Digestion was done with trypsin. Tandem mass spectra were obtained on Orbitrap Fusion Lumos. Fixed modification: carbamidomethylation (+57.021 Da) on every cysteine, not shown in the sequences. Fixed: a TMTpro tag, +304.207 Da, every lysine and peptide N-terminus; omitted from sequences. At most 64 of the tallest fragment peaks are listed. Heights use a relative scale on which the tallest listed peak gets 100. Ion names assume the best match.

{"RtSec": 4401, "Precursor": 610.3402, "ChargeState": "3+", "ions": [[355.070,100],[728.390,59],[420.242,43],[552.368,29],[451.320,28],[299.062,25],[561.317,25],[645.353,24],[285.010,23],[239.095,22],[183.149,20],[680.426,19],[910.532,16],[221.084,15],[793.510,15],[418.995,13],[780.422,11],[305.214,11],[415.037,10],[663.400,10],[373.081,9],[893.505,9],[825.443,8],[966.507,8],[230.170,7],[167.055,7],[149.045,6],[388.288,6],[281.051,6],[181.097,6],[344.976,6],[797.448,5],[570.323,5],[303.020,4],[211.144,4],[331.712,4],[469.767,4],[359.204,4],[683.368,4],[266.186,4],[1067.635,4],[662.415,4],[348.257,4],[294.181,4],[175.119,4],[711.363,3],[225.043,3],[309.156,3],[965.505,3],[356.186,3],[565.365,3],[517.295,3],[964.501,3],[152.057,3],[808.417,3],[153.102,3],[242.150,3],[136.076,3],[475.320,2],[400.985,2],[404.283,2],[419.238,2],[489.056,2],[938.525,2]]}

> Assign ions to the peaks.
305.214 (tag ion), 331.712 (y3-H2O 2+), 420.242 (b1), 451.320 (y1), 517.295 (b2), 552.368 (y2), 645.353 (b3), 662.415 (y3-H2O), 663.400 (y3-NH3), 680.426 (y3), 728.390 (b4-H3PO4), 793.510 (y4), 825.443 (b5-H3PO4), 938.525 (b6-H3PO4)

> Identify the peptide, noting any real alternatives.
{"DPQT[+79.9663]PILQTK": "high"}

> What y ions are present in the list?
y1, y2, y3 and y4.

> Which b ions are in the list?
b1, b2 and b3.